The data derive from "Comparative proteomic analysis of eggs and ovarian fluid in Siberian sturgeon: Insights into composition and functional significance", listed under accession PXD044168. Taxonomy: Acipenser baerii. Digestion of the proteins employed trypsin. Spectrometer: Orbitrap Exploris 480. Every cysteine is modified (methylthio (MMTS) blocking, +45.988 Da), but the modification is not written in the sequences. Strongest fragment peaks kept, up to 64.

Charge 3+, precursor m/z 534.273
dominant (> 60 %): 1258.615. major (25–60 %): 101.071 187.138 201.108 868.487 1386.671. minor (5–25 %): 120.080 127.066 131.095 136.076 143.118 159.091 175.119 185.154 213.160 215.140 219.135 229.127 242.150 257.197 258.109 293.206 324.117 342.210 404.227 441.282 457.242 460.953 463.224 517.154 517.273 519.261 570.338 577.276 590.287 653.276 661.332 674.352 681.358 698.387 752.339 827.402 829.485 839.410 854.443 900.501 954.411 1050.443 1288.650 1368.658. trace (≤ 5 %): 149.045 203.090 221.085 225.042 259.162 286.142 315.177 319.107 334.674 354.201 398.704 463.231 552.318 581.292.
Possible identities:
  TLQPLHDLAADAASR + a sodium ion in place of a proton (+21.982 Da) (site open) (prob. 0.90)
Explained peaks: {"101.071": "Imm-Q", "175.119": "y1", "215.140": "b2", "258.109": "AAD internal", "315.177": "y3-H2O", "404.227": "y4", "519.261": "y5", "581.292": "y11²⁺", "590.287": "y6", "661.332": "y7", "827.402": "b7", "1258.615": "y12", "1368.658": "y13-H2O", "1386.671": "y13"}